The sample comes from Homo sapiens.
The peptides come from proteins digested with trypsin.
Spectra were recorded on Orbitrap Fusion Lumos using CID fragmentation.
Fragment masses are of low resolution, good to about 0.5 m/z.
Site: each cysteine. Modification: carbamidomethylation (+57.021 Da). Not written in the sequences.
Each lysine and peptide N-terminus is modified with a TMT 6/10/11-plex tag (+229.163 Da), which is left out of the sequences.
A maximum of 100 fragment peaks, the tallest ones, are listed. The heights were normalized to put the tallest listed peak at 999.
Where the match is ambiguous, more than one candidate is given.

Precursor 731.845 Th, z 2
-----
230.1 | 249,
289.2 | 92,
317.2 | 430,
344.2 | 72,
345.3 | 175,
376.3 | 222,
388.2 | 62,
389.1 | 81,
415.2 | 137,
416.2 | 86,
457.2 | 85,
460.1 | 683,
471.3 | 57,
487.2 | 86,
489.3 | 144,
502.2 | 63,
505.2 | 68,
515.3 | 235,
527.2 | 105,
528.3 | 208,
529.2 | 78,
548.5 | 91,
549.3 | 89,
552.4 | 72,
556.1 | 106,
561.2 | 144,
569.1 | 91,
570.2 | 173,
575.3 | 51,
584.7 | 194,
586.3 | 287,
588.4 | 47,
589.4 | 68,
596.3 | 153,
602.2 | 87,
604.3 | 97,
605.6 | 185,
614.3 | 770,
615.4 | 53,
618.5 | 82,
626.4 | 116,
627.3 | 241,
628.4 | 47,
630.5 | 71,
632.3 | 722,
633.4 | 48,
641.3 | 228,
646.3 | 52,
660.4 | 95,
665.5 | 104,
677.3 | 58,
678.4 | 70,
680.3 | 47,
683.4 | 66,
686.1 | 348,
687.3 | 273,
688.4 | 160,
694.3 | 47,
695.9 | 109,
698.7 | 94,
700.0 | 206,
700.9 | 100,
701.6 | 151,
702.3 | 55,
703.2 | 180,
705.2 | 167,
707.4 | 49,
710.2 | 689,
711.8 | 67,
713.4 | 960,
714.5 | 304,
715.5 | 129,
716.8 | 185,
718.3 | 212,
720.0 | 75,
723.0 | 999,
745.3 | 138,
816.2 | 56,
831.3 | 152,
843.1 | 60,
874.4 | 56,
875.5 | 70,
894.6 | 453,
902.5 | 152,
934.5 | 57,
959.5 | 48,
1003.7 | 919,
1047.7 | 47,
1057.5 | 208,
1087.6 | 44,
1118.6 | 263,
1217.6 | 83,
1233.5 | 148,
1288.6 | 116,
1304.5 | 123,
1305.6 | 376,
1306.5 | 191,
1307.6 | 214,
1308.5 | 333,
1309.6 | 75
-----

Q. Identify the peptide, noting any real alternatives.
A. DDTAVYYCAR (confidence 99%)

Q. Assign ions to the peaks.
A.
| m/z | ion |
|---|---|
| 317.2 | a1 |
| 345.3 | b1 |
| 388.2 | y3-H2O |
| 460.1 | b2 |
| 502.2 | y8^2+ |
| 552.4 | y4-NH3 |
| 561.2 | b3 |
| 569.1 | y4 |
| 604.3 | a4 |
| 614.3 | b4-H2O |
| 615.4 | b4-H2O isotope |
| 632.3 | b4 |
| 633.4 | b4 isotope |
| 713.4 | b5-H2O |
| 714.5 | b5-H2O isotope |
| 723.0 | parent-H2O^2+ |
| 831.3 | y6 |
| 894.6 | b6 |
| 902.5 | y7 |
| 1003.7 | y8 |
| 1057.5 | b7 |
| 1118.6 | y9 |
| 1217.6 | b8 |
| 1288.6 | b9 |

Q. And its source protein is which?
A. Immunoglobulin heavy variable 1-2 (IGHV1-2, P23083), residues 108 to 117 (other genes whose proteins hold it: 1).

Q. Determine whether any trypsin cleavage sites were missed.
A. No missed sites.

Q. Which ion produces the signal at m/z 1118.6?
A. The peak at m/z 1118.6 is the ion y9, which here means the last 9 residues (DTAVYYCAR), charge 1+.

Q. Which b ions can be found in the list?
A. b1, b2, b3, b4, b6, b7, b8 and b9.